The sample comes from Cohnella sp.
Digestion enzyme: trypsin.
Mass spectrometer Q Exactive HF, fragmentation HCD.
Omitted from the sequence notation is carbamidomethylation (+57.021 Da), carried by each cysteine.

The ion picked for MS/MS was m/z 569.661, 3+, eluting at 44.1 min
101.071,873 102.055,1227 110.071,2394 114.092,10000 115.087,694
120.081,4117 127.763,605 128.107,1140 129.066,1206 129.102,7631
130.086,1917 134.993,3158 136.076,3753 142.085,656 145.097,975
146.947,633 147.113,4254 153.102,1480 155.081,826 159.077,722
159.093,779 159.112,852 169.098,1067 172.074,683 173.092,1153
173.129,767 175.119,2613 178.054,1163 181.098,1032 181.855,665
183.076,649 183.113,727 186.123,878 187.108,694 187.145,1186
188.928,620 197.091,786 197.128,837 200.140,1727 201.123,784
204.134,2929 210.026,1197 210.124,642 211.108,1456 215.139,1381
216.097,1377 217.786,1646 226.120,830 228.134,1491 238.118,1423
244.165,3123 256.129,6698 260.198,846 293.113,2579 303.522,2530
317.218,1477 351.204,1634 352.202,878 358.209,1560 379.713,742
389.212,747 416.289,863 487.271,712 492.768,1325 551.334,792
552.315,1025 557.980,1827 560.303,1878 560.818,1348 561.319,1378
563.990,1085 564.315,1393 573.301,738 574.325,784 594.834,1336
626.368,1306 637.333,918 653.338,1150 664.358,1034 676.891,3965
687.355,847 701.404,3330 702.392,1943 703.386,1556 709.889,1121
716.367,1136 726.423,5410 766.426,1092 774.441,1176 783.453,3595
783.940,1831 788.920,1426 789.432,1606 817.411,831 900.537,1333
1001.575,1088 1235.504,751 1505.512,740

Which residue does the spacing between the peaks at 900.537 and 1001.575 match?
Between the peaks lies a gap of 101.038, matching threonine (T), for which the residue mass is 101.048.

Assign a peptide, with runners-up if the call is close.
{"(+42.01)-VNVTIHTAKPGMVIGK": 0.85}

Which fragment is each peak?
- 110.07: immonium H
- 114.09: a1
- 129.10: y1-H2O
- 130.09: y1-NH3
- 142.09: b1
- 145.10: TA-CO internal
- 147.11: y1
- 155.08: PG internal
- 159.11: y3^2
- 173.09: TA internal
- 173.13: VT-CO internal
- 183.11: VT-H2O internal
- 186.12: y2-H2O
- 187.11: y2-NH3
- 187.15: TI-CO internal
- 197.13: TI-H2O internal
- 200.14: AK internal
- 201.12: VT internal
- 204.13: y2
- 215.14: TI internal
- 228.13: a2
- 238.12: b2-H2O
- 256.13: b2
- 317.22: y3
- 351.20: y7^2
- 416.29: y4
- 552.32: b10^2
- 560.82: y11-H2O^2
- 561.32: y11-NH3^2
- 563.99: precursor-NH3^3
- 626.37: y12^2
- 637.33: b12-H2O^2
- 676.89: y13^2
- 701.40: y7
- 726.42: y14^2
- 774.44: y15-H2O^2
- 783.45: y15^2
- 789.43: b7-H2O
- 900.54: y9
- 1001.58: y10

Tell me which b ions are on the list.
b1, b2 and b10.

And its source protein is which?
Small ribosomal subunit protein uS3 (rpsC, A0ABT6T9Z9, Cohnella hashimotonis), residues 63 to 78.

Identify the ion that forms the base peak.
That peak, m/z 114.092, is a1: the first residue (V), charge 1+, minus CO.